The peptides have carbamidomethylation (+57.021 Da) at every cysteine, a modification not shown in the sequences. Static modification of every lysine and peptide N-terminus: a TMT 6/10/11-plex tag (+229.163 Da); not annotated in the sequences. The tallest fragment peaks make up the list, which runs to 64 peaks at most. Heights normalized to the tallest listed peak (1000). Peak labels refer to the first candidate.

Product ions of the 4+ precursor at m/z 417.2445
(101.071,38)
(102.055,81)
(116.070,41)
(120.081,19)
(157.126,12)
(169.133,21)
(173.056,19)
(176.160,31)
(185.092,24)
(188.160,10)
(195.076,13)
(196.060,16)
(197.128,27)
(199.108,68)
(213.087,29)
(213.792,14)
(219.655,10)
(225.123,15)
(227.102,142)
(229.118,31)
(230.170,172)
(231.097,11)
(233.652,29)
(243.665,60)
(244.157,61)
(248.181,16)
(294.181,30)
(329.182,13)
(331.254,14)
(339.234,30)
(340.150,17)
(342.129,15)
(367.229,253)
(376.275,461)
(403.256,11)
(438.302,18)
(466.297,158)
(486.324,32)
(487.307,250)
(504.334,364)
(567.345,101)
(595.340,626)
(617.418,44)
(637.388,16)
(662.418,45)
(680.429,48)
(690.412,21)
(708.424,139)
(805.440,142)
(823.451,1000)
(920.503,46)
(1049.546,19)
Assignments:
101.071	imm Q
102.055	imm E
185.092	internal DP-28
199.108	internal PE-28
213.087	internal DP
227.102	internal PE
229.118	internal VE
230.170	tag ion
233.652	b2^2
244.157	y2-17^2
339.234	a1
342.129	internal DPE
367.229	b1
376.275	y1
438.302	a2
466.297	b2
486.324	y2-18
487.307	y2-17
504.334	y2
567.345	a3
595.340	b3
617.418	y3
680.429	a4
690.412	b4-18
708.424	b4
805.440	b5-18
823.451	b5
920.503	b6
1049.546	b7
Peptide call: HVEIDPEIQK
Confidence in the match: near certain, 99%
Competing matches: none in contention
Molecular formula: C69[13C]8H126N16[15N]2O22
Monoisotopic mass: 1664.9503 Da
Bonds covered: 9 of 9
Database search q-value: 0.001
From protein: Keratin, type II cytoskeletal 4 (KRT4, P19013)
Protein positions: 123-132
Taxon: Homo sapiens
Cleavage: one end was not made by the enzyme
Residues whose order the peaks leave open: none

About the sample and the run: Species: Homo sapiens. Sample details: material: esophageal biopsy; multiplexed: Barrett's esophagus, paired adjacent normal and non-Barrett's control biopsies. Protease used: trypsin. Instrument | Q Exactive HF-X. These are deconvoluted peaks, so an ion of higher charge, the precursor included, can appear at its 1+ m/z.